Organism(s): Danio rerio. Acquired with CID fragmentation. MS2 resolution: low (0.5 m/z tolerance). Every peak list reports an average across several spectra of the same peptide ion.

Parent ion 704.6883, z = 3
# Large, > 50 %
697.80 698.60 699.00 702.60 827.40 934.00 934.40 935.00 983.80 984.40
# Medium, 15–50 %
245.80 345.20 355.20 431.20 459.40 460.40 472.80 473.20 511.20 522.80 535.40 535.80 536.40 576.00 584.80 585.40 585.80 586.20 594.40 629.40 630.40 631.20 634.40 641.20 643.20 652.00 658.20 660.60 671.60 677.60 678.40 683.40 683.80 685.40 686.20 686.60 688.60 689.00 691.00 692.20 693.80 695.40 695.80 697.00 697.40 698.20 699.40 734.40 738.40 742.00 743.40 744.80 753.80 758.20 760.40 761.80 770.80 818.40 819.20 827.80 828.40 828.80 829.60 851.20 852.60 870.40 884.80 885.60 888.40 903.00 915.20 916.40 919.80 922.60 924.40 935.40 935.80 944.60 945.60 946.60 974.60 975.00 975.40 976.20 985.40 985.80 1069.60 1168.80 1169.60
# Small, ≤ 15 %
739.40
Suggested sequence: YM(ox)SSGPVLAM(ox)VWEGLNVVK
Certainty: 0.90
Mods: oxidation on M2 and oxidation on M10 | Matched intensity: 21% | Residues whose order the peaks leave open: Y1-V7, L8-A9, W12-E13
Assigned peaks: 345.20 [y3]; 459.40 [y4]; 460.40 [y4 13C]; 535.40 [b10 2+]; 584.80 [b11 2+]; 629.40 [y6]; 699.00 [prec-H2O 3+]; 738.40 [b7]; 770.80 [b14 2+]; 827.40 [b15 2+]; 922.60 [b9]; 934.00 [b17 2+]; 944.60 [y8]; 983.80 [b18 2+]; 1069.60 [b10]